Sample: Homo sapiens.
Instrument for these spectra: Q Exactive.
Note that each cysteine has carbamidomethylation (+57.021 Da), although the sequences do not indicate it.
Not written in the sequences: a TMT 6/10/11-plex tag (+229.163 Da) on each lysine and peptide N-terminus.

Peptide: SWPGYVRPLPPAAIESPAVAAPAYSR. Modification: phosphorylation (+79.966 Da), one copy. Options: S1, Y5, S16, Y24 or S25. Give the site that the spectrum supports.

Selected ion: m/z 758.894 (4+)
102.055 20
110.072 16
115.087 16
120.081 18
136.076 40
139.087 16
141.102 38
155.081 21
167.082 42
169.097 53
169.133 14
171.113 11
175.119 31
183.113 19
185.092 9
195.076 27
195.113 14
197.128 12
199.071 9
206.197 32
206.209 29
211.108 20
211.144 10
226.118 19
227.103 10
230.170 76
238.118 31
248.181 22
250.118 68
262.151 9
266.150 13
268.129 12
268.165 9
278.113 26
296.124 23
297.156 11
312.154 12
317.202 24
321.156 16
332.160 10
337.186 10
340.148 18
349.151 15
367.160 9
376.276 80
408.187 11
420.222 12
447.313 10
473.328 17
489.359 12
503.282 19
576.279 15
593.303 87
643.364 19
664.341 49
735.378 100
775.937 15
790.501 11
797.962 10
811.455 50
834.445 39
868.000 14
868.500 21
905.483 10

A fit to y5 at 593.303, y6 at 664.341 and y7 at 735.378 is obtained with S16 and not with Y24. A fit to y5 at 593.303, y6 at 664.341 and y7 at 735.378 is obtained with S16 and not with S25. Supporting ion data: b9^2+ at 643.364, b12^2+ at 775.937 and b13^2+ at 811.455. Fit: S16, not Y5. Localized to S16: SWPGYVRPLPPAAIES(ph)PAVAAPAYSR.

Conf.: 0.99
Labelled peaks: 102.055 = imm. E | 136.076 = imm. Y | 175.119 = y1 | 230.170 = cleaved tag | 262.151 = y2 | 266.150 = internal-PPA | 268.165 = internal-PAV | 297.156 = y5^2+ | 317.202 = b1 | 332.160 = internal-PAY | 337.186 = internal-PPAA | 408.187 = y3-NH3 | 503.282 = b2 | 576.279 = y5-NH3 | 593.303 = y5 | 643.364 = b9^2+ | 664.341 = y6 | 735.378 = y7 | 775.937 = b12^2+ | 811.455 = b13^2+ | 834.445 = y8 | 868.000 = b14^2+ | 868.500 = b14^2+ 13C | 905.483 = y9